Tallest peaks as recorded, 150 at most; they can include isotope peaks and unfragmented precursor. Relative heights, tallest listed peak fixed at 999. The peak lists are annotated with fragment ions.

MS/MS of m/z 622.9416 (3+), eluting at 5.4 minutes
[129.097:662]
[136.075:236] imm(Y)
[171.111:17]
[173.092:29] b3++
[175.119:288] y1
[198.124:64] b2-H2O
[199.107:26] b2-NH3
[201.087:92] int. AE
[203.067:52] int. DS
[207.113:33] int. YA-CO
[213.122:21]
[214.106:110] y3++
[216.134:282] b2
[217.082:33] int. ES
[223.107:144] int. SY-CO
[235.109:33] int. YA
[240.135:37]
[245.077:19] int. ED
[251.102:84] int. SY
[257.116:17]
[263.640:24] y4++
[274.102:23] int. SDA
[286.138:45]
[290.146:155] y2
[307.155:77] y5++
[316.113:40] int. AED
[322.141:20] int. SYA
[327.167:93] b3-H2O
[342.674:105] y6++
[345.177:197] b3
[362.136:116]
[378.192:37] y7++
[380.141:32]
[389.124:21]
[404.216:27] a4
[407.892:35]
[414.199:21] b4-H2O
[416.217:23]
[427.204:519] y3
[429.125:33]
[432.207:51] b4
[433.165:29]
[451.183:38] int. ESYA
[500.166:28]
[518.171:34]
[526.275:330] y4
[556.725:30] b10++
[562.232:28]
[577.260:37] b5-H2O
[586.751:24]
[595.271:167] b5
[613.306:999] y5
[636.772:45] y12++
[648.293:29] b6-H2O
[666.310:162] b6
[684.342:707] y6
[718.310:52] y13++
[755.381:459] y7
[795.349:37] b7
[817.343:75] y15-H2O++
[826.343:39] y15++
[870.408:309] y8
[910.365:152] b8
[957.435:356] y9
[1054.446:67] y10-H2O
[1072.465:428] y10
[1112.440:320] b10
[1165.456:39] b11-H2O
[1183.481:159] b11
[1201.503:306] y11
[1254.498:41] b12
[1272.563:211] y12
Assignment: SKESYAEDSDAASVHDR
Estimated probability: 99%
Elemental formula: C75H115N23O33; Theoretical neutral mass: 1865.8028 Da; Precursor error: +0.1 ppm; Intensity explained: 88%; Bonds covered: 15 of 16; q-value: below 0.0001; From protein: Histidine kinase group protein (SMACR_02891, A0A8S8ZH53); Protein's organism: Sordaria macrospora; Measured neutral mass: 1865.803 Da; Residues the ladder does not order: S1-K2

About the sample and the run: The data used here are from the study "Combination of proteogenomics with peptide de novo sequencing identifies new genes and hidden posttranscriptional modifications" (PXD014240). The sample was prepared from Sordaria macrospora. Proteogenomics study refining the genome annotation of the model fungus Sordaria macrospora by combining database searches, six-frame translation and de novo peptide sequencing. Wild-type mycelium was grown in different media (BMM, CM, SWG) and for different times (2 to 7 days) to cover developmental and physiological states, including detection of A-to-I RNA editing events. The sample: strain: R19027 (wild type); genotype: wild type; genome: PRJNA391581; material: mycelium; time: 7 days; medium: BMM liquid medium; method: trypsin digestion, pH 8. Protease: trypsin.